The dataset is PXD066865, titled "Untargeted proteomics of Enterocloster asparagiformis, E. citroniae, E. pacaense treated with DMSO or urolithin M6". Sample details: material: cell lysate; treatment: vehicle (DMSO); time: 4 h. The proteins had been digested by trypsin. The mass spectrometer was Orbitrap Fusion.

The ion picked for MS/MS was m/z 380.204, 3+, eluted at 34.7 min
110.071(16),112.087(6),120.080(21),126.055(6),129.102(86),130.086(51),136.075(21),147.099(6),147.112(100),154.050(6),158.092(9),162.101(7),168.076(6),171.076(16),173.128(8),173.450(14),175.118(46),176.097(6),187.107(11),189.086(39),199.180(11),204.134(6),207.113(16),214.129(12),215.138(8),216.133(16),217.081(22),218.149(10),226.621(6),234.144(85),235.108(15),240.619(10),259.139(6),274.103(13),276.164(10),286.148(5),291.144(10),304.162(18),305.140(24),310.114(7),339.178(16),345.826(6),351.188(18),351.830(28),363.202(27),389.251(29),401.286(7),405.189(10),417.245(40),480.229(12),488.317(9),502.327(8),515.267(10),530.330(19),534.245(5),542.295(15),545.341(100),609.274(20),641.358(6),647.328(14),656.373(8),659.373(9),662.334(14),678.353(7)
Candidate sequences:
#1 GRHEELLER, very high
Monoisotopic mass: 1137.5891 Da | Cleavages seen: 7 of 8 | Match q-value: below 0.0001 | Taxon: Enterocloster hominis | Precursor neutral mass: 1137.590 Da | Order not fixed by the main ion series: G1-R2
Ions assigned: 175.118 = y1 +R | 304.162 = y2 +E | 417.245 = y3 +L | 530.330 = y4 +L | 659.373 = y5 +E | 214.129 = b2 +GR | 351.188 = b3 +H | 176.097 = b3 2+ | 480.229 = b4 +E | 240.619 = b4 2+ | 609.274 = b5 +E | 305.140 = b5 2+ | 158.092 = y1-NH3 | 286.148 = y2-H2O | 641.358 = y5-H2O | 110.071 = immonium H | 112.087 = immonium R-NH3